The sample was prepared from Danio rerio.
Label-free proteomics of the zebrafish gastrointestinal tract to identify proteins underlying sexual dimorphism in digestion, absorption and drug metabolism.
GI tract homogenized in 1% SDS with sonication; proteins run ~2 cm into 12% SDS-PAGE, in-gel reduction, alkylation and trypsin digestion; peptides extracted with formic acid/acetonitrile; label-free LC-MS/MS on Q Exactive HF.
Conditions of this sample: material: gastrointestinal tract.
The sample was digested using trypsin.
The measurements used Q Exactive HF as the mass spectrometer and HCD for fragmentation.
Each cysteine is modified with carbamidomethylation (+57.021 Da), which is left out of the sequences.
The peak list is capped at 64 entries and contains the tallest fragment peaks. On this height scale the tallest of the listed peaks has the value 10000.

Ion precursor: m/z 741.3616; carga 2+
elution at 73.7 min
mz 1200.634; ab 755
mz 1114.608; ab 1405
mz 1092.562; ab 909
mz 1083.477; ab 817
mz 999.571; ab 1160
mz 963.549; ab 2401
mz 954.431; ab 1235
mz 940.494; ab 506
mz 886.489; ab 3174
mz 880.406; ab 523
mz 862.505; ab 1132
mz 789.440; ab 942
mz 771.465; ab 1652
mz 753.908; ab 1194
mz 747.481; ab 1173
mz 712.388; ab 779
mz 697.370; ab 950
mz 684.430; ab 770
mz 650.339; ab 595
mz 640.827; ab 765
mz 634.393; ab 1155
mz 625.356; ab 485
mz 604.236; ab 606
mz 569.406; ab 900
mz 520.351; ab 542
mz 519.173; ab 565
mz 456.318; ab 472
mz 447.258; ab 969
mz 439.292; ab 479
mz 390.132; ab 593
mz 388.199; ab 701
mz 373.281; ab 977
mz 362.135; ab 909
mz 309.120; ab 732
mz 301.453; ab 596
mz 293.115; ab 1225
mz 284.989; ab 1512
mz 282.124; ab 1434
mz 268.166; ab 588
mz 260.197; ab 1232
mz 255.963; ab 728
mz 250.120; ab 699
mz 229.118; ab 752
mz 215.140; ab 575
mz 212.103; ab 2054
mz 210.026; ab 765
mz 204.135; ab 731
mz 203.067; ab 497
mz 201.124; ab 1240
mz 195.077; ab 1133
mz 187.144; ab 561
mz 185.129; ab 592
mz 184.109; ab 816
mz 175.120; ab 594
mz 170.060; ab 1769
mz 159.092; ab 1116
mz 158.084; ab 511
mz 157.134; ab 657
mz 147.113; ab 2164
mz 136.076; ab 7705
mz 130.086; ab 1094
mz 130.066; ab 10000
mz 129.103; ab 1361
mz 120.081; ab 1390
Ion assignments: 120.081: Imm-F; 129.103: y1-H2O; 130.086: y1-NH3; 136.076: Imm-Y; 147.113: y1; 260.197: y2; 362.135: a3; 373.281: y3; 390.132: b3; 519.173: b4; 520.351: y4; 634.393: y5; 747.481: y6; 862.505: y7; 963.549: y8
Putative peptide: (-17.03)-QDYETDINFLLK [firm]
Modifications: cyclisation to pyroglutamate on the N-terminus
Calculated mass: 1480.7086 Da
Precursor error: +0.0 ppm
Share of listed intensity explained: 31%
Source protein: Angiotensin-converting enzyme (ace2, E7F9E5)
Organism: Danio rerio
Measured neutral mass: 1480.709 Da